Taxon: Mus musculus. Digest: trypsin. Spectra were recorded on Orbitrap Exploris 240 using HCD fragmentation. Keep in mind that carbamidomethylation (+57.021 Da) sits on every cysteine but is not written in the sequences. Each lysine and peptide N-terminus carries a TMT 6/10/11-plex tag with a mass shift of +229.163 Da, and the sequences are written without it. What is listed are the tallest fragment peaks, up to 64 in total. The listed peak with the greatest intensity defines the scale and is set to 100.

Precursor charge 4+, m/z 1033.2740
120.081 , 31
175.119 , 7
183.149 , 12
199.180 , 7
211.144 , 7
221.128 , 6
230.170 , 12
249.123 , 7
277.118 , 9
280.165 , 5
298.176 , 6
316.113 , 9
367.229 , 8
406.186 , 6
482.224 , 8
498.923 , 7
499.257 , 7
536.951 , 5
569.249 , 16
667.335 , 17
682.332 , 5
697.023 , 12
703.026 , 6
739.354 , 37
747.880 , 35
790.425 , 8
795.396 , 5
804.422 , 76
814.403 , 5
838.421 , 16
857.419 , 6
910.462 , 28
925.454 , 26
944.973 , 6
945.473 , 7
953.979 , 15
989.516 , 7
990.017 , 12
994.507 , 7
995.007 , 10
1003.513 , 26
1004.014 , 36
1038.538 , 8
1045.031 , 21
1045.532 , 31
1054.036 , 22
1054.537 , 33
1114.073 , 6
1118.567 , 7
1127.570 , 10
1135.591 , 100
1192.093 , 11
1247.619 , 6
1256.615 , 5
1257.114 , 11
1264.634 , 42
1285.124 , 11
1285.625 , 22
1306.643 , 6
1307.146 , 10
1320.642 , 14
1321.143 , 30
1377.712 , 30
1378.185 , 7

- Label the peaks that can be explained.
  175.119 (y(1) +R), 406.186 (y(3) +AC), 569.249 (y(4) +Y), 682.332 (y(5) +I), 739.354 (y(6) +G), 838.421 (y(7) +V), 925.454 (y(8) +S), 1038.538 (y(9) +L), 1135.591 (y(10) +P), 1264.634 (y(11) +E), 1377.712 (y(12) +I), 367.229 (b(1) +H), 667.335 (b(4) +NAD), 814.403 (b(5) +F), 747.880 (b(8)^2+ +CYK), 498.923 (b(8)^3+), 804.422 (b(9)^2+ +L), 910.462 (b(11)^2+ +PD), 953.979 (b(12)^2+ +S), 1003.513 (b(13)^2+ +V), 1054.036 (b(14)^2+ +T), 703.026 (b(14)^3+), 1127.570 (b(15)^2+ +F), 1192.093 (b(16)^2+ +E), 1256.615 (b(17)^2+ +E), 1285.124 (b(18)^2+ +G), 1320.642 (b(19)^2+ +A), 1118.567 (y(10)-17), 944.973 (b(12)-18^2+), 945.473 (b(12)-17^2+), 994.507 (b(13)-18^2+), 995.007 (b(13)-17^2+), 1045.031 (b(14)-18^2+), 1045.532 (b(14)-17^2+), 183.149 (int(LP-28)), 211.144 (int(LP)), 221.128 (int(TF-28)), 249.123 (int(TF)), 277.118 (int(FE)), 280.165 (int(PLS-18)), 298.176 (int(PLS)), 316.113 (int(EEG)), 120.081 (F immonium), 230.170 (whole tag), 499.257 (b(8)^3+ 13C), 1004.014 (b(13)^2+ 13C), 1054.537 (b(14)^2+ 13C), 1257.114 (b(17)^2+ 13C), 1285.625 (b(18)^2+ 13C), 1321.143 (b(19)^2+ 13C)

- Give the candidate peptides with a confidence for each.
  HNADFCYKLPDSVTFEEGALIEPLSVGIYACR
Confidence in the match: confident, 99%

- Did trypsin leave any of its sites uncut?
  1 skipped, after K8.

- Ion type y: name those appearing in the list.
  y1, y3, y4, y5, y6, y7, y8, y9, y10, y11 and y12.

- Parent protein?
  Sorbitol dehydrogenase (Sord, Q64442), residues 135 to 166.

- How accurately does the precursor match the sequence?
  The theoretical value, m/z 1033.2746, yields a relative error of -0.6 ppm.